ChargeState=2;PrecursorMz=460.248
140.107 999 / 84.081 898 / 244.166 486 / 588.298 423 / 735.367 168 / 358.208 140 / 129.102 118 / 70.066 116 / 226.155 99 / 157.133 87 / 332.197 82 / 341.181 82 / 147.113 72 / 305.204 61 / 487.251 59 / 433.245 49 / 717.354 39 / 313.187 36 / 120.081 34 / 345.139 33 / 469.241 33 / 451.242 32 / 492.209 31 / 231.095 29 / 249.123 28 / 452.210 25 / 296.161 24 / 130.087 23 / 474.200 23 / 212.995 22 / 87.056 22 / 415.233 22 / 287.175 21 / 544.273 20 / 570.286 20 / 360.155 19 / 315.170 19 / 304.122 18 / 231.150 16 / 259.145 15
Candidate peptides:
#1 K(+56.03)FTENPK [85%]
PTMs: propionylation on K1; Chemical formula: C42H66N10O13; Backbone bonds with an ion: 6 of 6; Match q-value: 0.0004; Protein's organism: Mus musculus; Observed mass: 918.481 Da; Residues the ladder does not order: none
Ion assignments: 70.066: immonium P | 84.081: immonium K-NH3 | 87.056: immonium N | 120.081: immonium F | 129.102: y1-H2O | 130.087: y1-NH3 | 147.113: y1 | 157.133: a1 | 226.155: y2-H2O | 244.166: y2 | 249.123: int(FT) | 315.170: b2-NH3 | 332.197: b2 | 341.181: y3-NH3 | 345.139: int(TEN) | 358.208: y3 | 415.233: b3-H2O | 433.245: b3 | 451.242: precursor-H2O 2+ | 469.241: y4-H2O | 487.251: y4 | 492.209: int(FTEN) | 544.273: b4-H2O | 570.286: y5-H2O | 588.298: y5 | 717.354: y6-H2O | 735.367: y6

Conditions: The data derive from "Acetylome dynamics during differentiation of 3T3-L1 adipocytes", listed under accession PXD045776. Taxon: Mus musculus. The protein sample was treated with trypsin for digestion. The instrument used was Q Exactive HF.